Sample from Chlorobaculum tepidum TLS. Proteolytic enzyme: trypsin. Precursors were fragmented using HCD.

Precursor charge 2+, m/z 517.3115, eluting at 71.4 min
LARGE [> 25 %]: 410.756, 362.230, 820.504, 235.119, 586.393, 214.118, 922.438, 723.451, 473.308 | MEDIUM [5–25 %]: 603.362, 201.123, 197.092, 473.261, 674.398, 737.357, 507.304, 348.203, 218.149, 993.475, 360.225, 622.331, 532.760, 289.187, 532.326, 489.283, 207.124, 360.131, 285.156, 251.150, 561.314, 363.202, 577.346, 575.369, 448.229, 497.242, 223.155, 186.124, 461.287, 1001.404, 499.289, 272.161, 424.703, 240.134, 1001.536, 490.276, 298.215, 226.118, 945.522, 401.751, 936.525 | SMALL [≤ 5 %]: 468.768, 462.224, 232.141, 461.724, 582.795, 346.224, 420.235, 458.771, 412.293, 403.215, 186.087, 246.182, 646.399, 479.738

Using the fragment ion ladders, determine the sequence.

The precursor has m/z 517.3115 and charge 2+, which gives a neutral mass of 1032.608 Da.

Starting from water plus a proton (19.018), the y series reads from the C-terminus:
y2 218.149: +199.131 = a gap, perhaps A + K
y3 289.187: +71.038 = A
y4 360.225: +71.038 = A
y5 473.308: +113.083 = L/I
y6 586.393: +113.085 = L/I
y7 723.451: +137.058 = H
y8 820.504: +97.053 = P
MH+ - last y ion: 213.11 = a gap, perhaps G + R, or N + V

b series, reading in from the N-terminus, initial value a proton (1.007):
b2 214.118: +213.111 = a gap, perhaps G + R, or N + V
b4 448.229: +234.111 = a gap, perhaps A + Y, or F + S, or H + P
b5 561.314: +113.085 = L/I
b6 674.398: +113.084 = L/I

So far the sequence reads [213.111 Da]PHLLAA[199.131 Da], with masses in place of the unread parts. L stands for leucine or isoleucine, which have the same mass.

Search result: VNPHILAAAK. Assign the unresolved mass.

Gap 213.111 -> VN (213.111)
Gap 199.131 -> AK (199.132)
Whole peptide: calculated 1032.608 Da, measured 1032.608.

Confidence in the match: high, 99%
Matched peaks: a2+ at 186.124, b2-NH3+ at 197.092, y2-NH3+ at 201.123, int. PH-CO at 207.124, b2+ at 214.118, y2+ at 218.149, int. HI-CO at 223.155, int. PH at 235.119, int. HI at 251.150, y3-NH3+ at 272.161, y3+ at 289.187, int. ILA at 298.215, int. PHI at 348.203, y4+ at 360.225, y7++ at 362.230, y8++ at 410.756, a4+ at 420.235, b4+ at 448.229, int. PHIL at 461.287, y5+ at 473.308, int. PHILA at 532.326, b5+ at 561.314, y6+ at 586.393, int. PHILAA at 603.362, a6+ at 646.399, b6+ at 674.398, y7+ at 723.451, y8+ at 820.504
Probably mixed in: NGITVAAGQDDFKGR/3 at m/z 516.93, with y2+ at 232.141, b3+ at 285.156, y4+ at 507.304, y5+ at 622.331, y6+ at 737.357, y8+ at 922.438, y9+ at 993.475